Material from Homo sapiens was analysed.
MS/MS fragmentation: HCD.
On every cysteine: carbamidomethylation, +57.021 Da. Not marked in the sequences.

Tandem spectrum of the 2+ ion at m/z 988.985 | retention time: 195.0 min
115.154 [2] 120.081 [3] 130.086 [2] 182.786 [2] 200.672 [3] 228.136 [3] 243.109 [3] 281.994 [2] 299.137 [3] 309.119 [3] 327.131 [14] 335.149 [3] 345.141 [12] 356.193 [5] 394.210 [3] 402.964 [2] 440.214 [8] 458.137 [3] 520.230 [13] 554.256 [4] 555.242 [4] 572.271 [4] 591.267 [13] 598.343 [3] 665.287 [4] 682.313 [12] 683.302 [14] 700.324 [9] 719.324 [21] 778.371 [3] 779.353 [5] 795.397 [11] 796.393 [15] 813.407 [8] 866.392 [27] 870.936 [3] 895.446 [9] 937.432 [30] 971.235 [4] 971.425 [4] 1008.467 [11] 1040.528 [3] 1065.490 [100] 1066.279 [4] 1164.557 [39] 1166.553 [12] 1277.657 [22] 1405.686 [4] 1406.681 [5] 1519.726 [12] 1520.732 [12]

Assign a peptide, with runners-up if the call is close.
ENTLNQLVGAAFGAAGQRC
Reliability: near certain

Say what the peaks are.
120.081 (F immonium), 228.136 (int. LN), 243.109 (int. NQ), 327.131 (b3-H2O), 335.149 (y2), 345.141 (b3), 356.193 (int. LNQ), 440.214 (b4-H2O), 520.230 (y4), 554.256 (b5-H2O), 555.242 (b5-NH3), 572.271 (b5), 591.267 (y5), 682.313 (b6-H2O), 683.302 (b6-NH3), 700.324 (b6), 719.324 (y7), 795.397 (b7-H2O), 796.393 (b7-NH3), 813.407 (b7), 866.392 (y8), 895.446 (b8-NH3), 937.432 (y9), 1008.467 (y10), 1040.528 (b10), 1065.490 (y11), 1164.557 (y12), 1405.686 (y14), 1406.681 (y14 13C), 1519.726 (y15), 1520.732 (y15 13C)

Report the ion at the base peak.
m/z: 1065.490 | Ion: y11 | Description: the last 11 residues (GAAFGAAGQRC), charge 1+

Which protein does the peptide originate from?
Methylmalonate-semialdehyde/malonate-semialdehyde dehydrogenase [acylating], mitochondrial (ALDH6A1, Q02252), residues 299 to 317.

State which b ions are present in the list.
b3, b5, b6, b7 and b10.

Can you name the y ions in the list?
y2, y4, y5, y7, y8, y9, y10, y11, y12, y14 and y15.